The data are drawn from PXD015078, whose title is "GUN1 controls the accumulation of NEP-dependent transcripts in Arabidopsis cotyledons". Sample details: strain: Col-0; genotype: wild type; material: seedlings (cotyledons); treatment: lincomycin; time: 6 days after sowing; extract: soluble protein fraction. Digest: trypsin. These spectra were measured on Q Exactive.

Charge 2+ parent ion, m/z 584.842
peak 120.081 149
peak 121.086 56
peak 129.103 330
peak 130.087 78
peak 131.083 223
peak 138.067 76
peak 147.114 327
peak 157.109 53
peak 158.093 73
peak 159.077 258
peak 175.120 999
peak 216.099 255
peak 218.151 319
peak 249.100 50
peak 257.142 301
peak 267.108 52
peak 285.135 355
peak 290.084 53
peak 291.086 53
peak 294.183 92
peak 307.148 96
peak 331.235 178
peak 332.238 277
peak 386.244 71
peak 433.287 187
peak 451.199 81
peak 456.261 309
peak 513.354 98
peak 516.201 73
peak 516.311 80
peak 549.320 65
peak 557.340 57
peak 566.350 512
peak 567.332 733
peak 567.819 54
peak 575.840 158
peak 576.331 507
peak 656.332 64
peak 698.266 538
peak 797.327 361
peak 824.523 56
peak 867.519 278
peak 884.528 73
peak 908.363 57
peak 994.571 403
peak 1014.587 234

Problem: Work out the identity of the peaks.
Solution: 175.120 y1; 513.354 y4; 516.311 y8++; 285.135 b2; 656.332 b5; 994.571 b8; 157.109 y1-H2O; 158.093 y1-NH3; 867.519 y7-NH3; 1014.587 y8-NH3; 257.142 a2; 575.840 p-H2O++; 576.331 p-NH3++; 120.081 F immonium

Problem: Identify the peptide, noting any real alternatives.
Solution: HFSQRPIKR [95%]

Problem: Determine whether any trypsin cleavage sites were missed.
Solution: The peptide has 1, after K8.

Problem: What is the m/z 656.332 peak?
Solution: m/z 656.332 = b5; the first 5 residues (HFSQR), charge 1+.

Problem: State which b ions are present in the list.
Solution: b2, b5 and b8.